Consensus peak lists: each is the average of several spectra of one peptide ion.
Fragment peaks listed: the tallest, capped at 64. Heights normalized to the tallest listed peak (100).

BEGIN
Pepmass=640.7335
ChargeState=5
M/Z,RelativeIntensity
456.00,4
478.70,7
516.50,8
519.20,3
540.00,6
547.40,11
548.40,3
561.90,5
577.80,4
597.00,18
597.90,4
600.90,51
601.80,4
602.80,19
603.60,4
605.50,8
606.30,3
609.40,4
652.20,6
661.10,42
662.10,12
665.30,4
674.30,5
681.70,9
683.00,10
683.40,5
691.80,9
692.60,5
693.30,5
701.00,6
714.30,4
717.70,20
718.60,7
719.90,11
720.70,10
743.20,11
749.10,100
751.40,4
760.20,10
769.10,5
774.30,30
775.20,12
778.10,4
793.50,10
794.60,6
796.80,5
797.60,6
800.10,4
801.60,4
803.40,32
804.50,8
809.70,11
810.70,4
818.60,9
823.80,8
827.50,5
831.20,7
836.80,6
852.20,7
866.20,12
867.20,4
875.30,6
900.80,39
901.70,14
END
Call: KSEIFSTYSDNQPGVLIQVFEGERARTK
Probability correct: 0.99
PTMs: none | Elemental formula: C141H223N39O46 | Share of listed intensity explained: 54% | Backbone bonds with an ion: 10 of 27 | Organism: Schizosaccharomyces pombe | Order not fixed by the main ion series: K1-T7, Y8-S9, N11-Q12, P13-G14, F20-G22, E23-K28
Peak assignments: [(760.20, "y6"), (547.40, "y9^2"), (597.00, "y10^2"), (661.10, "y11^2"), (774.30, "y13^2"), (823.80, "y14^2"), (900.80, "y16^2"), (600.90, "y16^3"), (681.70, "y18^3"), (719.90, "y19^3"), (803.40, "y21^3"), (793.50, "b7"), (818.60, "b15-18^2"), (749.10, "y20^3 or b13^2"), (794.60, "b7+i")]

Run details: The sample is from Schizosaccharomyces pombe. Fragmentation was carried out by CID. Fragment masses are of low resolution, good to about 0.5 m/z.